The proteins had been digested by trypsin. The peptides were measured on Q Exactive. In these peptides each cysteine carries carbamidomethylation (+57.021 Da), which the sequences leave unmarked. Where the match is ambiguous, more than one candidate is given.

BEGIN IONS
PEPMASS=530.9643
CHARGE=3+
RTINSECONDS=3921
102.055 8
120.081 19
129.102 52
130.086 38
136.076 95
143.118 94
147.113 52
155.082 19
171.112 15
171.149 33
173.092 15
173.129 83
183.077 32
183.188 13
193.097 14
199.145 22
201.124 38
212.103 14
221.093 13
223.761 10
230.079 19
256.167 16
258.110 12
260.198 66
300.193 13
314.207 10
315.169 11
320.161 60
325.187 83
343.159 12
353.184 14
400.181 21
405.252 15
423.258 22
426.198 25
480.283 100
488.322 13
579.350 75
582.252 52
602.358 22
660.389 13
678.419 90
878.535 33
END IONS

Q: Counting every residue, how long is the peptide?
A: 15 amino acid residues.

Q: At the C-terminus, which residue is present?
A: K, lysine.

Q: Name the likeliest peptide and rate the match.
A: EAGINDITVVVGYLK
Confidence in the match: very strong

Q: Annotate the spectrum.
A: a1 at 102.06, y1-H2O at 129.10, y1-NH3 at 130.09, imm(Y) at 136.08, GI-CO internal at 143.12, y1 at 147.11, GI internal at 171.11, VV-CO internal at 171.15, a2 at 173.09, TV-CO internal at 173.13, b2-H2O at 183.08, GY-CO internal at 193.10, VV internal at 199.15, TV internal at 201.12, GY internal at 221.09, ND internal at 230.08, VVG internal at 256.17, b3 at 258.11, y2 at 260.20, TVV internal at 300.19, ITV internal at 314.21, VGY internal at 320.16, IND internal at 343.16, b4-H2O at 353.18, GIND internal at 400.18, y3-H2O at 405.25, y3 at 423.26, y4 at 480.28, y5 at 579.35, b6-H2O at 582.25, y6 at 678.42, y8 at 878.54